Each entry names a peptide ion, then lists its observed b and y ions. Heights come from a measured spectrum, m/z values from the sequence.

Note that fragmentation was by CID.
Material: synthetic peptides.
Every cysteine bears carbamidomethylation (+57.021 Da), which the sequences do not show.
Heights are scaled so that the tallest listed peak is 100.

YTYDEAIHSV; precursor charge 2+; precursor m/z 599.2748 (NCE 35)
(205.118,4) = y2,
(265.118,37) = b2,
(328.174,1) = y6^2,
(342.177,31) = y3,
(428.182,2) = b3,
(455.261,14) = y4,
(467.219,11) = y8^2,
(497.219,4) = b8^2,
(517.743,3) = y9^2,
(526.298,24) = y5,
(540.735,15) = b9^2,
(543.209,14) = b4,
(655.341,21) = y6,
(672.251,6) = b5,
(743.288,9) = b6,
(770.368,32) = y7,
(856.372,14) = b7,
(933.431,100) = y8,
(993.431,9) = b8,
(1034.479,8) = y9,
(1080.463,1) = b9

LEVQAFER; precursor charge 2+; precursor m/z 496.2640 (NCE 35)
(175.119,3) = y1,
(243.134,54) = b2,
(304.162,6) = y2,
(325.666,2) = y5^2,
(342.202,15) = b3,
(375.201,23) = y6^2,
(439.722,1) = y7^2,
(451.230,21) = y3,
(470.261,9) = b4,
(522.267,34) = y4,
(541.298,8) = b5,
(650.326,50) = y5,
(688.366,4) = b6,
(749.394,100) = y6,
(817.409,4) = b7,
(878.437,5) = y7

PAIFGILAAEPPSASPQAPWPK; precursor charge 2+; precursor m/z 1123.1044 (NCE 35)
(429.250,1) = b4,
(430.245,1) = y3,
(486.271,1) = b5,
(527.298,2) = y4,
(583.304,1) = y11^2,
(598.335,1) = y5,
(599.355,4) = b6,
(631.830,1) = y12^2,
(696.351,1) = y13^2,
(712.439,4) = b7,
(726.393,1) = y6,
(767.388,1) = y15^2,
(783.476,9) = b8,
(823.446,4) = y7,
(854.513,12) = b9,
(880.473,1) = y17^2,
(908.983,1) = y18^2,
(910.478,4) = y8,
(981.515,1) = y9,
(983.556,59) = b10,
(1039.059,1) = y20^2,
(1068.547,1) = y10,
(1074.578,1) = y21^2,
(1080.609,2) = b11,
(1165.600,2) = y11,
(1177.662,1) = b12,
(1262.653,100) = y12,
(1264.694,4) = b13,
(1335.731,2) = b14,
(1391.695,14) = y13,
(1422.763,3) = b15,
(1462.733,10) = y14,
(1519.816,1) = b16,
(1533.770,6) = y15,
(1646.854,3) = y16,
(1647.874,2) = b17,
(1718.911,3) = b18,
(1759.938,1) = y17,
(1815.964,1) = b19,
(1816.959,1) = y18,
(1964.028,1) = y19

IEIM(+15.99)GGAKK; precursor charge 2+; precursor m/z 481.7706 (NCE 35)
(147.113,15) = y1,
(202.137,1) = y4^2,
(243.134,54) = b2,
(275.208,3) = y2,
(304.165,4) = y6^2,
(346.245,2) = y3,
(356.218,8) = b3,
(360.707,62) = y7^2,
(403.266,23) = y4,
(425.229,65) = y8^2,
(460.288,36) = y5,
(503.253,7) = b4,
(560.275,7) = b5,
(607.323,28) = y6,
(617.296,2) = b6,
(688.333,11) = b7,
(720.407,100) = y7,
(816.428,33) = b8,
(849.450,14) = y8

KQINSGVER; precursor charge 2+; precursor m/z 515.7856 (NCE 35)
(175.119,20) = y1,
(257.161,13) = b2,
(286.164,2) = b5^2,
(304.162,6) = y2,
(331.167,27) = y6^2,
(364.208,9) = b7^2,
(370.245,10) = b3,
(403.230,6) = y3,
(428.730,7) = b8^2,
(451.738,28) = y8^2,
(460.251,27) = y4,
(484.288,60) = b4,
(547.283,36) = y5,
(571.320,5) = b5,
(628.341,1) = b6,
(661.326,47) = y6,
(774.410,98) = y7,
(856.452,16) = b8,
(902.469,100) = y8

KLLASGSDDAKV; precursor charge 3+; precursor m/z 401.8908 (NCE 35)
(118.086,8) = y1,
(159.113,1) = y3^2,
(213.657,2) = b4^2,
(216.626,5) = y4^2,
(242.186,9) = b2,
(246.181,10) = y2,
(257.173,8) = b5^2,
(274.140,33) = y5^2,
(285.684,8) = b6^2,
(317.218,64) = y3,
(317.656,64) = y6^2,
(329.200,41) = b7^2,
(346.167,29) = y7^2,
(355.270,28) = b3,
(386.714,66) = b8^2,
(425.201,16) = y9^2,
(426.307,44) = b4,
(432.245,76) = y4,
(444.227,25) = b9^2,
(479.746,6) = b10^2,
(481.743,7) = y10^2,
(513.340,30) = b5,
(538.285,4) = y11^2,
(543.793,100) = b11^2,
(547.272,91) = y5,
(570.361,23) = b6,
(634.304,8) = y6,
(657.393,13) = b7,
(691.326,6) = y7,
(772.420,2) = b8,
(778.358,1) = y8,
(849.395,1) = y9,
(887.447,1) = b9,
(958.484,5) = b10

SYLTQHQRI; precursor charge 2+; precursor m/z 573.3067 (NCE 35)
(251.103,25) = b2,
(277.164,5) = y4^2,
(288.203,10) = y2,
(341.193,8) = y5^2,
(364.187,12) = b3,
(365.680,1) = b6^2,
(391.717,27) = y6^2,
(416.262,50) = y3,
(448.259,55) = y7^2,
(465.234,21) = b4,
(507.759,100) = b8^2,
(553.320,46) = y4,
(593.293,3) = b5,
(681.379,25) = y5,
(730.352,22) = b6,
(782.427,50) = y6,
(858.410,8) = b7,
(895.511,23) = y7,
(1014.512,1) = b8

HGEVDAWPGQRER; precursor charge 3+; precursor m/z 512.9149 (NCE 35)
(175.119,3) = y1,
(195.088,5) = b2,
(294.664,1) = y4^2,
(304.162,1) = y2,
(305.135,1) = b6^2,
(323.175,1) = y5^2,
(324.130,3) = b3,
(371.701,11) = y6^2,
(398.175,1) = b7^2,
(423.199,2) = b4,
(460.263,1) = y3,
(464.741,2) = y7^2,
(500.260,67) = y8^2,
(538.226,25) = b5,
(539.241,7) = b10^2,
(557.773,4) = y9^2,
(588.321,1) = y4,
(607.307,18) = y10^2,
(609.263,6) = b6,
(617.292,1) = b11^2,
(645.343,1) = y5,
(671.829,15) = y11^2,
(681.813,5) = b12^2,
(700.339,100) = y12^2,
(742.395,4) = y6,
(795.342,4) = b7,
(892.395,1) = b8,
(928.475,1) = y7,
(949.416,1) = b9,
(1077.475,1) = b10,
(1114.539,1) = y9

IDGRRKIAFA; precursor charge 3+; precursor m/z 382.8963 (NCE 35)
(221.624,1) = b4^2,
(229.118,20) = b2,
(237.123,9) = y2,
(286.140,1) = b3,
(299.675,2) = b5^2,
(308.160,1) = y3,
(353.224,58) = y6^2,
(363.722,1) = b6^2,
(420.264,4) = b7^2,
(421.245,1) = y4,
(431.275,1) = y7^2,
(442.241,3) = b4,
(455.783,20) = b8^2,
(459.785,74) = y8^2,
(517.299,38) = y9^2,
(529.317,100) = b9^2,
(549.340,1) = y5,
(598.342,1) = b5,
(705.441,1) = y6

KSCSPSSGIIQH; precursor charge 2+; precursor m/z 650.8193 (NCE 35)
(216.134,1) = b2,
(284.135,6) = y2,
(324.145,1) = b6^2,
(376.165,3) = b3,
(396.171,1) = b8^2,
(397.219,12) = y3,
(419.725,2) = y8^2,
(452.713,5) = b9^2,
(463.197,11) = b4,
(463.241,11) = y9^2,
(509.255,1) = b10^2,
(510.303,4) = y4,
(543.256,2) = y10^2,
(560.250,1) = b5,
(567.325,6) = y5,
(573.285,5) = b11^2,
(586.772,7) = y11^2,
(654.357,1) = y6,
(734.314,5) = b7,
(741.389,3) = y7,
(791.335,7) = b8,
(838.442,37) = y8,
(904.419,35) = b9,
(925.474,13) = y9,
(1017.503,59) = b10,
(1085.504,8) = y10,
(1145.562,100) = b11,
(1172.536,32) = y11

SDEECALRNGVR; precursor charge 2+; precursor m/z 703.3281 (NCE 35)
(203.066,1) = b2,
(274.187,1) = y2,
(331.209,4) = y3,
(332.109,2) = b3,
(357.722,1) = y6^2,
(393.241,1) = y7^2,
(445.252,5) = y4,
(461.151,1) = b4,
(473.256,16) = y8^2,
(481.206,1) = b8^2,
(537.777,18) = y9^2,
(538.227,18) = b9^2,
(566.738,2) = b10^2,
(601.353,1) = y5,
(602.299,100) = y10^2,
(616.272,1) = b11^2,
(621.182,1) = b5,
(659.812,2) = y11^2,
(692.219,1) = b6,
(714.437,1) = y6,
(785.474,1) = y7,
(805.303,1) = b7,
(945.505,1) = y8,
(961.404,3) = b8,
(1074.547,2) = y9,
(1075.447,2) = b9,
(1132.469,2) = b10,
(1203.590,2) = y10,
(1231.537,7) = b11

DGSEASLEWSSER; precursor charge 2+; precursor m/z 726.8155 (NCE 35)
(260.088,3) = b3,
(304.162,7) = y2,
(389.130,6) = b4,
(391.194,36) = y3,
(397.177,3) = y6^2,
(453.719,1) = y7^2,
(460.167,16) = b5,
(478.226,83) = y4,
(497.235,1) = y8^2,
(547.199,9) = b6,
(597.275,8) = y10^2,
(640.791,5) = y11^2,
(660.284,23) = b7,
(664.305,99) = y5,
(669.302,2) = y12^2,
(789.326,38) = b8,
(793.348,100) = y6,
(906.432,50) = y7,
(975.405,45) = b9,
(993.464,89) = y8,
(1062.438,28) = b10,
(1064.501,43) = y9,
(1149.469,3) = b11,
(1193.543,9) = y10,
(1278.512,4) = b12,
(1280.575,1) = y11

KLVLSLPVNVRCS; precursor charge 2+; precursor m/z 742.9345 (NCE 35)
(242.186,1) = b2,
(266.081,1) = y2,
(341.255,4) = b3,
(376.257,1) = b7^2,
(416.211,1) = y7^2,
(422.182,5) = y3,
(454.339,10) = b4,
(472.753,1) = y8^2,
(516.269,1) = y9^2,
(521.250,2) = y4,
(532.347,1) = b10^2,
(541.371,7) = b5,
(572.811,1) = y10^2,
(610.398,4) = b11^2,
(622.345,1) = y11^2,
(635.293,6) = y5,
(654.455,42) = b6,
(678.887,1) = y12^2,
(690.413,10) = b12^2,
(734.361,15) = y6,
(751.508,1) = b7,
(831.414,100) = y7,
(850.576,3) = b8,
(944.498,18) = y8,
(964.619,1) = b9,
(1031.530,32) = y9,
(1063.687,3) = b10,
(1144.614,17) = y10,
(1219.788,1) = b11,
(1243.683,11) = y11,
(1356.767,4) = y12